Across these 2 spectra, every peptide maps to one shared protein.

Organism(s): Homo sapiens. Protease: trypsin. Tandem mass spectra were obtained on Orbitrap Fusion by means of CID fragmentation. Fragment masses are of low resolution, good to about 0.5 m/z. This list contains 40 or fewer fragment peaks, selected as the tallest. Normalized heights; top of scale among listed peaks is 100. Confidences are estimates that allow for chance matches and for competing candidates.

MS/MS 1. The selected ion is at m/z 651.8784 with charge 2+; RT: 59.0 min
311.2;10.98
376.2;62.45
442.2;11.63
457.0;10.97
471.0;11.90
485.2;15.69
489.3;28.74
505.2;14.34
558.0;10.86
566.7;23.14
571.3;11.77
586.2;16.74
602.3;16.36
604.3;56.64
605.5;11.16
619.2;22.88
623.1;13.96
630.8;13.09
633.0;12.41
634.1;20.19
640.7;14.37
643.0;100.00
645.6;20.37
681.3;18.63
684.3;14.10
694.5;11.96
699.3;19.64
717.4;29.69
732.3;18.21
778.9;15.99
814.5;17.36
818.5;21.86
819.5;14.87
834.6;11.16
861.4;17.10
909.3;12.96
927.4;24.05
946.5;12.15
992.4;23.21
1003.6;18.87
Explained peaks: prec-H2O++ = 643.0, y1 = 376.2, y3 = 604.3, y4 = 717.4, y2 = 489.3, b9 = 927.4, y8++ = 566.7, y5 = 818.5, b7 = 699.3, y7 = 1003.6, b7-H2O = 681.3, b6 = 586.2, y9++ = 602.3, b5 = 485.2, y5 M+1 = 819.5, y6 = 946.5, y3 M+1 = 605.5
Peptide candidates:
1. VAEGQTLDLK[+229.1629] (prob. 0.99)

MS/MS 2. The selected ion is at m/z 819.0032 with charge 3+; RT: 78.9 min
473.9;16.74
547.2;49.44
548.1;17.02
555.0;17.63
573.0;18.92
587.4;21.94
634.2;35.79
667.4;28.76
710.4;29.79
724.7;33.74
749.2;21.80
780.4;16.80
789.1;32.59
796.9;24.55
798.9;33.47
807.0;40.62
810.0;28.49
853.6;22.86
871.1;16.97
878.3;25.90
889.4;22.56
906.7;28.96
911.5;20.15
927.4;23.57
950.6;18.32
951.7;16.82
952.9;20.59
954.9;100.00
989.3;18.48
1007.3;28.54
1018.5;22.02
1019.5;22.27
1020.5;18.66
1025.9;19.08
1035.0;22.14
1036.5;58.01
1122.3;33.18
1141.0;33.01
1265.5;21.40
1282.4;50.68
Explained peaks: b14++ = 954.9, b7 = 1036.5, y10 = 1282.4, y4 = 547.2, b3 = 634.2, b10++ = 724.7, y9 = 1122.3, b17++ = 1141.0, b11++ = 789.1, y11++ = 710.4, b9++ = 667.4, y8 = 1007.3, y7 = 878.3, b6 = 889.4, b15++ = 1035.0, b7-H2O = 1018.5, b8++ = 587.4, y6 = 749.2, y15++ = 911.5, b15-H2O++ = 1025.9, y8-H2O = 989.3, y4 M+1 = 548.1, b11-H2O++ = 780.4, y11+++ = 473.9
Peptide candidates:
1. [+229.1629]-MC[+57.0215]IPASFHC[+57.0215]DEESDC[+57.0215]PDR (prob. 0.99)

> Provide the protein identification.
Basement membrane-specific heparan sulfate proteoglycan core protein (HSPG2, P98160).